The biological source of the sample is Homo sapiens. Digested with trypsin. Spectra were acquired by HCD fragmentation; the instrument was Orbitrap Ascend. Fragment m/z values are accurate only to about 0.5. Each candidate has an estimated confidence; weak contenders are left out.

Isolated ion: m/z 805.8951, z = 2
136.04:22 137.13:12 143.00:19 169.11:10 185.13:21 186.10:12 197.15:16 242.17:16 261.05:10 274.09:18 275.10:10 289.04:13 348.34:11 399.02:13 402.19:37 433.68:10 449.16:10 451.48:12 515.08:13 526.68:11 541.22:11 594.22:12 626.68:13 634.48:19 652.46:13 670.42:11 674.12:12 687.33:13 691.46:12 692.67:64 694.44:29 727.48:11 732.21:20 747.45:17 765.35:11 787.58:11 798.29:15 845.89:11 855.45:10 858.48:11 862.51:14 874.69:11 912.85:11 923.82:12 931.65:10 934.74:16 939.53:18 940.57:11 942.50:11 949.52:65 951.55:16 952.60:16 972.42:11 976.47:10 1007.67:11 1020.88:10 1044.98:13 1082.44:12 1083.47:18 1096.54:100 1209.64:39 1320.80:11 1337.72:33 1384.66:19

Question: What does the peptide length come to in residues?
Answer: 13 residues.

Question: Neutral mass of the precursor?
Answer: 1609.776 Da, which is the difference m/z − 1.00728 multiplied by 2.

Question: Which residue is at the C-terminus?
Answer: That is arginine (R).

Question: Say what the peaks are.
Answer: 136.04: Y immonium; 185.13: y1; 274.09: b2; 348.34: y2; 402.19: b3; 449.16: y3; 634.48: y5 or a5; 747.45: y6; 862.51: y7; 949.52: y8; 1096.54: y9; 1209.64: y10; 1337.72: y11

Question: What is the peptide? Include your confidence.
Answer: LC[+57.0215]QIFSDLNATYR[+10.0083] - 99%